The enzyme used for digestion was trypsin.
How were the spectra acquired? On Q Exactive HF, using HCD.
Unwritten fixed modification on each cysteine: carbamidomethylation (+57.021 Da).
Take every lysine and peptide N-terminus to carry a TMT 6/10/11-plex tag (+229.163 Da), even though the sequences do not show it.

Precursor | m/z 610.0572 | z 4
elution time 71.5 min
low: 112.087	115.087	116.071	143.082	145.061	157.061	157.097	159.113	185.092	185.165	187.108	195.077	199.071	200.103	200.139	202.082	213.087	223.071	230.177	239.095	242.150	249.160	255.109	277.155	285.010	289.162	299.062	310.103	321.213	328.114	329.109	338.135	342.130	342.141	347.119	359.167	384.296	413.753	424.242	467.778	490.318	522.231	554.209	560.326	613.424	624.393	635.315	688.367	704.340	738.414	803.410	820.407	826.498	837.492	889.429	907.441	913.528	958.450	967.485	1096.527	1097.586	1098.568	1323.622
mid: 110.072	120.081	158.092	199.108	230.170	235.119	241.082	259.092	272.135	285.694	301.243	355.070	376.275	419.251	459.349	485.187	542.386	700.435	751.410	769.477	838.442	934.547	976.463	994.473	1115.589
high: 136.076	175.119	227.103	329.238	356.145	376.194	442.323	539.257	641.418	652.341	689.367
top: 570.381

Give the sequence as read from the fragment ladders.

Precursor: m/z 610.0572; charge: 4+; neutral mass: 2436.200 Da.

y ions in order from the C-terminus, measured from water plus a proton (19.018):
y1 175.119: +156.101 = R
y2 289.162: +114.043 = N
y3 376.194: +87.032 = S
y4 539.257: +163.063 = Y
y5 652.341: +113.084 = L/I
y6 751.410: +99.069 = V
y7 838.442: +87.032 = S
y8 967.485: +129.043 = E
y9 1096.527: +129.042 = E
End of the y ladder to MH+: 1340.68 = residues not identified by this step

b series, N-terminal residue first, counted from a proton (1.007):
b1 329.238: +328.231 = V with the terminal +229.16
b2 442.323: +113.085 = L/I
b3 570.381: +128.058 = Q
b4 641.418: +71.037 = A
b5 769.477: +128.059 = Q
b6 826.498: +57.021 = G
b7 913.528: +87.030 = S
b9 1115.589: +202.061 = a gap that fits A + M, or D + S (order open)

The complement of y 1096.527 lies 226.10 from b 1115.589: a gap that fits E + P (order open)

Reading, N- to C-terminus: VLQAQGS<gap 202.061><gap 226.10>EESVLYSNR (unresolved stretches are given as masses). L is written for L/I.

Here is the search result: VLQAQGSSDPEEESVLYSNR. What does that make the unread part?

Gap 202.061 -> SD (202.059)
Gap 226.10 -> PE (226.095)
Whole peptide: calculated 2436.197 Da, measured 2436.200.

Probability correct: 0.99
Fragment ions:
b3	570.381
y5	652.341
b2	442.323
y4	539.257
b1	329.238
PE internal	227.103
b4	641.418
y1	175.119
PEE internal	356.145
y3	376.194
immonium Y	136.076
intact tag	230.170
PE-CO internal	199.108
b9	1115.589
y7	838.442
b5	769.477
a1	301.243
EE-H2O internal	241.082
y6	751.410
a3	542.386
y1-NH3	158.092
EE internal	259.092
PEEE internal	485.187
y2-NH3	272.135
LY-CO internal	249.160
y8	967.485
y9	1096.527
y3-NH3	359.167
QA internal	200.103
DP internal	213.087
y4-NH3	522.231
SV-CO internal	159.113
b6	826.498
b9-NH3	1098.568
GS internal	145.061
b4-NH3	624.393
PEE-H2O internal	338.135
y5-NH3	635.315
b7	913.528
a4	613.424
b9-H2O	1097.586
y2	289.162
LQ internal	242.150
SN internal	202.082
DPE internal	342.130
DP-CO internal	185.092
SV internal	187.108
LY internal	277.155
immonium R-NH3	112.087
GSSD internal	347.119